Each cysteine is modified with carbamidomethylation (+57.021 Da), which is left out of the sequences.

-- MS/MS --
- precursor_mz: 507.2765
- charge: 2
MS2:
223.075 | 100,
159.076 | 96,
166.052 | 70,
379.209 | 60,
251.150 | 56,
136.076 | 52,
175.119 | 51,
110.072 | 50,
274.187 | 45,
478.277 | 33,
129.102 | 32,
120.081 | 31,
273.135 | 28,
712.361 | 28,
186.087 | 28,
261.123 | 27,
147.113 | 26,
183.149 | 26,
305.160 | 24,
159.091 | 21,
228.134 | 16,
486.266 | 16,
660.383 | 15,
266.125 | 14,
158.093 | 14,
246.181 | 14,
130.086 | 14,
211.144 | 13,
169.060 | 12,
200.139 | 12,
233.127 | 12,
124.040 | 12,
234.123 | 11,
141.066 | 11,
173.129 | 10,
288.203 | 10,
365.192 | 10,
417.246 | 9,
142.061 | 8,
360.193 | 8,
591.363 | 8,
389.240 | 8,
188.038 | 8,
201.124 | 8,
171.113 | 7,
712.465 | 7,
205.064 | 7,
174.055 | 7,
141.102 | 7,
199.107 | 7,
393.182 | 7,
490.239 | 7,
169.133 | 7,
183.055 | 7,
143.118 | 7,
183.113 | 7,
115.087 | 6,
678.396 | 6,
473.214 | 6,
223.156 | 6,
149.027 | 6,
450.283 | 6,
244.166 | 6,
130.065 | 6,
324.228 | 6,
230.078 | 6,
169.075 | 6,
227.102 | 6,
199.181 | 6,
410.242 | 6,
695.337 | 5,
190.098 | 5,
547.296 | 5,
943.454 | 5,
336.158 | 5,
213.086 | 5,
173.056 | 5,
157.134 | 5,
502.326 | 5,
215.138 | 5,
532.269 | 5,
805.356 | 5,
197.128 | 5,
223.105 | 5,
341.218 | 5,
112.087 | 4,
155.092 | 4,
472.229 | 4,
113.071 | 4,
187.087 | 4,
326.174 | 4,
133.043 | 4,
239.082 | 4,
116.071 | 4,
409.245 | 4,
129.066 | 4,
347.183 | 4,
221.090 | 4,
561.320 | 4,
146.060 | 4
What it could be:
* IHQVISIGM(ox) | 99%
Modifications: oxidation on M9; Elemental formula: C44H76N12O13S; Theoretical neutral mass: 1012.5376 Da; Precursor error: +0.9 ppm; Matched intensity: 37%; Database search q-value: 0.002; Measured neutral mass: 1012.538 Da
Marked peaks:
166.052  y1
223.075  y2
336.158  y3
251.150  b2
379.209  b3
478.277  b4
591.363  b5
678.396  b6
159.076  y2-CH4SO
205.064  y2-H2O
660.383  b6-H2O
223.156  a2
450.283  a4
341.218  internal QVI
365.192  internal HQV
110.072  immonium H

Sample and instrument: The study covers Spodoptera frugiperda and Trichoplusia ni. Sample conditions: strain: Sf21; material: cells; extract: tryptic peptides, high pH reversed-phase prefractionated; method: MaxQuant Andromeda peak list, HCD FTMS. Proteolysis was carried out with trypsin. Fragments with a clear isotope pattern were recalculated as singly charged ions.